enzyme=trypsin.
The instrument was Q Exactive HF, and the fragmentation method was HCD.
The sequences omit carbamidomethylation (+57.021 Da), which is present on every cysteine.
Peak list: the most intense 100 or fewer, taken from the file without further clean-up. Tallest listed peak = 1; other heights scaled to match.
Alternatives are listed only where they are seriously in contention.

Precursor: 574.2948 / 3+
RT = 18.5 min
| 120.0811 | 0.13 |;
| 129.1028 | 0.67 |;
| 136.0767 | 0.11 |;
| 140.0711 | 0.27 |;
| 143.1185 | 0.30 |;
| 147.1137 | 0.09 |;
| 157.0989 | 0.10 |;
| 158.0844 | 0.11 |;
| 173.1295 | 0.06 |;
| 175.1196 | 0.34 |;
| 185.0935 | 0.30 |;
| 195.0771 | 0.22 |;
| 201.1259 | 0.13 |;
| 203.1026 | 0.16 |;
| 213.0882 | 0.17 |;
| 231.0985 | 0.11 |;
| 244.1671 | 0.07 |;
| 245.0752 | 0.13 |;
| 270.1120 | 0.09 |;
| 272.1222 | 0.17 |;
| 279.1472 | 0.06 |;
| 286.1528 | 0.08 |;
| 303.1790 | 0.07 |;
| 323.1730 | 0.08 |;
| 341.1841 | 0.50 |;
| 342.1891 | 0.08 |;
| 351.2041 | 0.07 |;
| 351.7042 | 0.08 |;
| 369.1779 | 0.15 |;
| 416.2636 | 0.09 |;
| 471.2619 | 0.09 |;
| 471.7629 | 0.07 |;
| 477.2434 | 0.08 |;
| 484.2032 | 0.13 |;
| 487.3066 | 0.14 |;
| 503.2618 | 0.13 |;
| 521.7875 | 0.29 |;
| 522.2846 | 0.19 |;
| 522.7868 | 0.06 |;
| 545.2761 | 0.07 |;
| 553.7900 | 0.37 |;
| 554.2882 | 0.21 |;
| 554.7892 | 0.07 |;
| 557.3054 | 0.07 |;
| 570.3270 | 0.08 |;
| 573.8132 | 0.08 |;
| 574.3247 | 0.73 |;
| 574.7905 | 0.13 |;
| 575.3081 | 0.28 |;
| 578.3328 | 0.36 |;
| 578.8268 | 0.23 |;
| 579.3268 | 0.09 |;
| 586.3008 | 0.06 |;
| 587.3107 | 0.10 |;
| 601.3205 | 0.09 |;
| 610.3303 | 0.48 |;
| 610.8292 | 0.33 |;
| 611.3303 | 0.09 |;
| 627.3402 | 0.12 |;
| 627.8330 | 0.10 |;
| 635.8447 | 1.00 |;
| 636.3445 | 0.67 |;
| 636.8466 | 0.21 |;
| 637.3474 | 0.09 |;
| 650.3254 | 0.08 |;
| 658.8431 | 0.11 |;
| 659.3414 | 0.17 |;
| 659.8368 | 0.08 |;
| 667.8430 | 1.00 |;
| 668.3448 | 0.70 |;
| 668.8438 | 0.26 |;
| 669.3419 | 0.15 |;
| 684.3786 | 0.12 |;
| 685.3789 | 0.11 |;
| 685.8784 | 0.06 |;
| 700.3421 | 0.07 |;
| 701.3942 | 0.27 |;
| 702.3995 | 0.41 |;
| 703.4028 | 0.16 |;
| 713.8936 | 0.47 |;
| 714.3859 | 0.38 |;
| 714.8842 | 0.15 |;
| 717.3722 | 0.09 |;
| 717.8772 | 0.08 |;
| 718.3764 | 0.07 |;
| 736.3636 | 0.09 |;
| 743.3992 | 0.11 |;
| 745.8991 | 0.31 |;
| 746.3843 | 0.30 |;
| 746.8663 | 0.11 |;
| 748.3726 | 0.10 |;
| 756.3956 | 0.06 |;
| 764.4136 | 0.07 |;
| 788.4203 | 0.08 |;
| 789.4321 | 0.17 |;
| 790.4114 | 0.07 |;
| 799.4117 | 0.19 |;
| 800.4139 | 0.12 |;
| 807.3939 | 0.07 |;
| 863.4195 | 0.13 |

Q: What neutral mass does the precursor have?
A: That works out to 1719.863 Da: (m/z − 1.00728) × 3.

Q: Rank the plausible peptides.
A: ETGVDLTK(+14.02)DNM(+15.99)ALQR
P(correct): 90%

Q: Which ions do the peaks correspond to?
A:
- 175.1196: y1
- 303.1790: y2
- 416.2636: y3
- 487.3066: y4
- 748.3726: y6
- 863.4195: y7
- 503.2618: y8(2+)
- 553.7900: y9(2+)
- 610.3303: y10(2+)
- 667.8430: y11(2+)
- 717.3722: y12(2+)
- 231.0985: b2
- 286.1528: y2-NH3
- 684.3786: y6-CH4SO
- 799.4117: y7-CH4SO
- 471.2619: y8-CH4SO(2+)
- 521.7875: y9-CH4SO(2+)
- 545.2761: y9-NH3(2+)
- 578.3328: y10-CH4SO(2+)
- 601.3205: y10-H2O(2+)
- 635.8447: y11-CH4SO(2+)
- 658.8431: y11-H2O(2+)
- 685.3789: y12-CH4SO(2+)
- 213.0882: b2-H2O
- 270.1120: b3-H2O
- 369.1779: b4-H2O
- 484.2032: b5-H2O
- 203.1026: a2
- 471.7629: y8-CH4SO(2+) 13C
- 522.2846: y9-CH4SO(2+) 13C
- 522.7868: y9-CH4SO(2+) 13C2
- 554.2882: y9(2+) 13C
- 554.7892: y9(2+) 13C2
- 610.8292: y10(2+) 13C
- 611.3303: y10(2+) 13C2
- 636.3445: y11-CH4SO(2+) 13C
- 636.8466: y11-CH4SO(2+) 13C2
- 637.3474: y11-CH4SO(2+) 13C3
- 659.3414: y11-H2O(2+) 13C
- 668.3448: y11(2+) 13C
- 668.8438: y11(2+) 13C2
- 669.3419: y11(2+) 13C3
- 685.8784: y12-CH4SO(2+) 13C
- 717.8772: y12(2+) 13C
- 718.3764: y12(2+) 13C2
- 800.4139: y7-CH4SO 13C

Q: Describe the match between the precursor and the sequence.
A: theoretical_mz=574.2893; error=+9.5 ppm.

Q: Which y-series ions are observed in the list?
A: y1, y2, y3, y4, y6, y7, y8, y9, y10, y11 and y12.

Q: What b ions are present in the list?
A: b2.

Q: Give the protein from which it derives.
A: Stress-70 protein, mitochondrial (HSPA9, P38646), residues 293 to 307.